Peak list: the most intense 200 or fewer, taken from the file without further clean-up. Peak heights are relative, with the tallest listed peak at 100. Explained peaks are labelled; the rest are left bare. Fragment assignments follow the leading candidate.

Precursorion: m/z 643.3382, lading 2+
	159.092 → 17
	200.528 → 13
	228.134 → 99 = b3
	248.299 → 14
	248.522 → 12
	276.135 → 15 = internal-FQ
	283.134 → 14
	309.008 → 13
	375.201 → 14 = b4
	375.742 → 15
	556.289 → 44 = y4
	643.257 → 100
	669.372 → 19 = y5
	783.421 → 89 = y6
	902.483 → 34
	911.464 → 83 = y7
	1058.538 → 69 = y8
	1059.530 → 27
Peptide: AGVFQNLSFFR
Assignment confidence: 99%
PTMs: none | Elemental formula: C61H88N16O15 | Precursor error: +0.3 ppm | Cleavages seen: 5 of 10 | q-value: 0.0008 | From protein: Methylcrotonoyl-CoA carboxylase subunit alpha, mitochondrial (mccc-1, O45430) | Observed mass: 1284.662 Da | Cleavage: one end was not made by the enzyme | Order taken from the database: A1-V3, S8-R11

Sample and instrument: This sample is of Caenorhabditis elegans origin. The sample: material: whole worm lysate, RNA bait pulldown; time: gravid adult; medium: NGM plates with E. coli HB101. Protease for the digest: trypsin. Instrument: Q Exactive. These are deconvoluted peaks, so an ion of higher charge, the precursor included, can appear at its 1+ m/z.